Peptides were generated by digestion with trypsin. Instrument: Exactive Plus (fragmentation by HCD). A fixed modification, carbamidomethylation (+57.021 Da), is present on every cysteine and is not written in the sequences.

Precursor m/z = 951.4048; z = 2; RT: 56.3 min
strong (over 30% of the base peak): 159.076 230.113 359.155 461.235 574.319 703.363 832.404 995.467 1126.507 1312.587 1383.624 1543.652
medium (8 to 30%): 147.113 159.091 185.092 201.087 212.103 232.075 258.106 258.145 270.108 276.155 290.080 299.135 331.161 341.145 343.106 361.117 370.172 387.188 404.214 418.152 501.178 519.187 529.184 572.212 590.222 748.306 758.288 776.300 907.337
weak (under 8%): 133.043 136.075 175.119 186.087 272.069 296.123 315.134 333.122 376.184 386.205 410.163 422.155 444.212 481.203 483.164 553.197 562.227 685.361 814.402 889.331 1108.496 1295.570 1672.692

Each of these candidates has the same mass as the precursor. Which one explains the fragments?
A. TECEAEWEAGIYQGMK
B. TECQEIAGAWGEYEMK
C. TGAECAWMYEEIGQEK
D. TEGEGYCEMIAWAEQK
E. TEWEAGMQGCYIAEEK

The answer is C. b and y ions matched: 1 for A, 3 for B, 20 for C, 2 for D and 2 for E.

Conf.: firm
Matched peaks: 1126.507 y9; 461.235 y4; 1312.587 y10; 995.467 y8; 230.113 b3; 574.319 y5; 1383.624 y11; 159.076 b2; 832.404 y7; 703.363 y6; 1543.652 y12; 359.155 b4; 590.222 b6; 572.212 b6-H2O; 201.087 AE internal; 361.117 AEC internal; 418.152 CAW internal; 276.155 y2; 290.080 EC internal; 341.145 b4-H2O; 519.187 b5; 258.145 y2-H2O; 232.075 CA internal; 147.113 y1; 758.288 b7-H2O; 159.091 imm. W; 776.300 b7; 501.178 b5-H2O; 387.188 y3-NH3; 212.103 b3-H2O; 404.214 y3; 331.161 a4; 907.337 b8; 343.106 AEC-H2O internal; 748.306 a7; 553.197 MYEE internal; 422.155 YEE internal; 136.075 imm. Y; 386.205 y3-H2O; 186.087 GQ internal; 889.331 b8-H2O; 272.069 EC-H2O internal; 133.043 imm. C(cam); 1672.692 y13; 1295.570 y10-NH3; 562.227 a6; 1108.496 y9-H2O; 444.212 y4-NH3